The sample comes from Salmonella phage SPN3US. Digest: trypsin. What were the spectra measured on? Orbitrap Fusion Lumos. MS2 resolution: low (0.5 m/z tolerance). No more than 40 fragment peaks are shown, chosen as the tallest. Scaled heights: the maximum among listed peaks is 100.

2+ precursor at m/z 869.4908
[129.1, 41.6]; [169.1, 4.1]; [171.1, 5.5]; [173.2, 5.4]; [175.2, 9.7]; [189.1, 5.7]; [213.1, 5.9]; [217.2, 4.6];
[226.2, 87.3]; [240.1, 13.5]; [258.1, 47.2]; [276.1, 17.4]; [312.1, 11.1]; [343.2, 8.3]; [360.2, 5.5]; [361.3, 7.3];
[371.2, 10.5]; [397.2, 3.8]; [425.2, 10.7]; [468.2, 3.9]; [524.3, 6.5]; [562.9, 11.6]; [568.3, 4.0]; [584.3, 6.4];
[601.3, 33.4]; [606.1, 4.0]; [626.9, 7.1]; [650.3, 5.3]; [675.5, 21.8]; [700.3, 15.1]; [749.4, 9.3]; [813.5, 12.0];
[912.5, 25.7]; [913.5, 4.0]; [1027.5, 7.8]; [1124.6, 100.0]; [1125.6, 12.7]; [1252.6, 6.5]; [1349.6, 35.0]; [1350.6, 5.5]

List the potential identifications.
TSSIPKPDVIVPISER
Confidence in the match: 99%

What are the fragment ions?
- y10, 1124.6
- b3-H2O, 258.1
- y12, 1349.6
- y5, 601.3
- y8, 912.5
- y12++, 675.5
- b3, 276.1
- y6, 700.3
- y10 isotope, 1125.6
- y7, 813.5
- y10++, 562.9
- b4-H2O, 371.2
- y1, 175.2
- y9, 1027.5
- a4, 361.3
- y11++, 626.9
- y11, 1252.6
- y5-NH3, 584.3
- b2, 189.1
- b2-H2O, 171.1
- y12 isotope, 1350.6
- y8 isotope, 913.5
- b5-H2O, 468.2

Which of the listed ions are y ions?
y1, y5, y6, y7, y8, y9, y10, y11 and y12.